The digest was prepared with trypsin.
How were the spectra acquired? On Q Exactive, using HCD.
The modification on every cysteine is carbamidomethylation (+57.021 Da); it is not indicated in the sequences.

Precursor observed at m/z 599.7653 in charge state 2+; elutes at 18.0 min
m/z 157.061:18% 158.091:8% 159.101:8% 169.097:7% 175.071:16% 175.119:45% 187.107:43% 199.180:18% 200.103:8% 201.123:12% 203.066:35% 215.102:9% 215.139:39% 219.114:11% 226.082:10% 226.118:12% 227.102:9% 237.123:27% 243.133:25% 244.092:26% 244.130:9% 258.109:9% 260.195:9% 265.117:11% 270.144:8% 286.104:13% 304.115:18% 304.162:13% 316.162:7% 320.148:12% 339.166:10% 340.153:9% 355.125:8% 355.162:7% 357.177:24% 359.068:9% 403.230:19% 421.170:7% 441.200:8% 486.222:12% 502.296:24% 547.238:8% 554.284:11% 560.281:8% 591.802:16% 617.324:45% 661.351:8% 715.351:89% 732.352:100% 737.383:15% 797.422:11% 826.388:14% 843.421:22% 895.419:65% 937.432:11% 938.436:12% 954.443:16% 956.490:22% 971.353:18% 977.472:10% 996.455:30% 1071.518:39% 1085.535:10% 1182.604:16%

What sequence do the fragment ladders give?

Precursor m/z 599.7653, charge 2+, neutral mass 1197.516 Da.

The y ions, taken from the C-terminus, build up from water plus a proton (19.018):
y1 175.119: +156.101 = R
y2 304.162: +129.043 = E
y3 403.230: +99.068 = V
y4 502.296: +99.066 = V
y5 617.324: +115.028 = D
y6 732.352: +115.028 = D
y7 895.419: +163.067 = Y
y8 996.455: +101.036 = T
Gap between the last y ion and the whole peptide (MH+): 202.07 = possibly A + M, or D + S (order not shown)

Reading the b ions from the N-terminus, with a proton (1.007) as the start:
b2 203.066: +202.059 = possibly A + M, or D + S (order not shown)
b3 304.115: +101.049 = T

That gives <gap 202.059>TYDDVVER; these steps do not settle the rest.

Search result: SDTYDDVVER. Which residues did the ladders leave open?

The gap of 202.059 is SD, calculated 202.059.
Peptide mass: 1197.515 Da (calculated).

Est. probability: 99%
Identified fragments: 158.09 y1-NH3 | 175.07 a2 | 175.12 y1 | 203.07 b2 | 286.10 b3-H2O | 304.12 b3 | 304.16 y2 | 403.23 y3 | 502.30 y4 | 547.24 y9-H2O^2 | 617.32 y5 | 732.35 y6 | 895.42 y7 | 996.46 y8